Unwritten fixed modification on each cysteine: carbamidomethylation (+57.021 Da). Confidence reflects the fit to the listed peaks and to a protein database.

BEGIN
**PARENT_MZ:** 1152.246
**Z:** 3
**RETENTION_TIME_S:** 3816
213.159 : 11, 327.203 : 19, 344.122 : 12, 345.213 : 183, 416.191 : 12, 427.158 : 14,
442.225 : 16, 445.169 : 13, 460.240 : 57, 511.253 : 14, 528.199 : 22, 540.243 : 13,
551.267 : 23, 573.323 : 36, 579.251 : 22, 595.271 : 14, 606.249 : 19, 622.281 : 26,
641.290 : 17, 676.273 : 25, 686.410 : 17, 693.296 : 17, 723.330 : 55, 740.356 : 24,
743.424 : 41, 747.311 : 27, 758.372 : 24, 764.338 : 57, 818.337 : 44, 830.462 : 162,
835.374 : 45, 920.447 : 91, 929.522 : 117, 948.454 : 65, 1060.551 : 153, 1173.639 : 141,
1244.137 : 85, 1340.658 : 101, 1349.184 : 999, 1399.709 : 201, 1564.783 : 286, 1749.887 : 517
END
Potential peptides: {"VLDNNTTPNFGYNAAIGKFEDLMVSGIIDPTK": 0.90}
PTMs: none; Elemental formula: C154H240N38O50S; Calculated monoisotopic mass: 3453.7126 Da; Bond coverage: 15 of 31; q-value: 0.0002; Precursor neutral mass: 3453.716 Da; Stretches of unproven order: V1-L2, D3-N4, N5-T6, P8-I16, G17-K18, F19-D21, P30-K32
Fragment annotation: b(2) = 213.159, y(3)-H2O = 327.203, DNN internal = 344.122, y(3) = 345.213, PNFG internal = 416.191, b(4) = 442.225, DNNT internal = 445.169, y(4) = 460.240, y(5) = 573.323, PNFGY internal = 579.251, y(6) = 686.410, PNFGYN internal = 693.296, b(7)-H2O = 740.356, y(7) = 743.424, b(7) = 758.372, y(8) = 830.462, y(9) = 929.522, y(10) = 1060.551, y(11) = 1173.639, y(25)-NH3++ = 1340.658, y(25)++ = 1349.184, y(26)++ = 1399.709, y(14) = 1564.783, y(16) = 1749.887

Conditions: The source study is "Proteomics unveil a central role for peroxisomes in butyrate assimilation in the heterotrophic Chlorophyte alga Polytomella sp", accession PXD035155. Taxonomy: Polytomella sp. SAG 198.80. Total cell proteins stacked in 12% SDS-PAGE, in-gel trypsin digestion; nanoLC-MS/MS on Ultimate 3000 RSLCnano with C18 column (80 min gradient) and Q Exactive HF; label-free MS1 quantification. Recorded for this sample: strain: SAG 198.80; material: cells; medium: HBP medium with butyrate (1 gC/L); time: exponential growth phase. Cleavage enzyme: trypsin. Measured on Q Exactive HF.